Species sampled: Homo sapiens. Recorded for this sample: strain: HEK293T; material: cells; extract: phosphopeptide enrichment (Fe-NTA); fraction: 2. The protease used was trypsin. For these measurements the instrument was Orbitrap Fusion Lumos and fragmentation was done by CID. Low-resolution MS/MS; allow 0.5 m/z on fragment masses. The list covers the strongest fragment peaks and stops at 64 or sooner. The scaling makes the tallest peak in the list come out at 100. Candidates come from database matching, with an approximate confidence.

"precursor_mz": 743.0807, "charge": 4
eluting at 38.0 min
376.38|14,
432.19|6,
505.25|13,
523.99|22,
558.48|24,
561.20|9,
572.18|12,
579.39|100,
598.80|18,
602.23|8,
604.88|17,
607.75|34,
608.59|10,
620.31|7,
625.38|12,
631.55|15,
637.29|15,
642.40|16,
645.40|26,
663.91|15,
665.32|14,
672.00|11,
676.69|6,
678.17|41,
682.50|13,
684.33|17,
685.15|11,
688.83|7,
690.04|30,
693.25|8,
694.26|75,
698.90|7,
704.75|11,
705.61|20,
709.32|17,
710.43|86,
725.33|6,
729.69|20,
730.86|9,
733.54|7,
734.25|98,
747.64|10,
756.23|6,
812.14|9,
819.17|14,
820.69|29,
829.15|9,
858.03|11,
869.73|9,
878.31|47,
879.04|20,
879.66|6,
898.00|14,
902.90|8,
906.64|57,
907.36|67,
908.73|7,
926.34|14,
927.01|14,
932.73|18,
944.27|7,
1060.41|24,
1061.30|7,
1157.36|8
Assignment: [TMT6plex]-AAAAGLGHPAS[Phospho]PGGSEDGPPGSEEEDAAR
Confidence: 98%
PTMs: a TMT 6/10/11-plex tag on the N-terminus and phosphorylation on S11
Molecular formula: C116[13C]4H187N35[15N]O50P
Monoisotopic mass: 2968.3039 Da
Precursor mass error: -3.4 ppm
Bond coverage: 10 of 28
Source protein: AT-rich interactive domain-containing protein 3A (ARID3A, Q99856)
Taxon: Homo sapiens
Neutral mass: 2968.294 Da
Fragment matches:
- 432.19: y4
- 523.99: b10++
- 558.48: b11-H3PO4++
- 561.20: y5
- 579.39: y11++
- 607.75: y12++ or b11++
- 663.91: b14-H3PO4++
- 665.32: y13++
- 684.33: b6 or b13++
- 690.04: y6
- 729.69: y14++
- 756.23: b15++
- 819.17: y7
- 820.69: b16++
- 858.03: b18-H3PO4++
- 878.31: b17++ or b8
- 879.04: y18++
- 898.00: b18-H2O++
- 907.36: b18++
- 1060.41: y10
- 1061.30: y10 M+1
- 1157.36: y11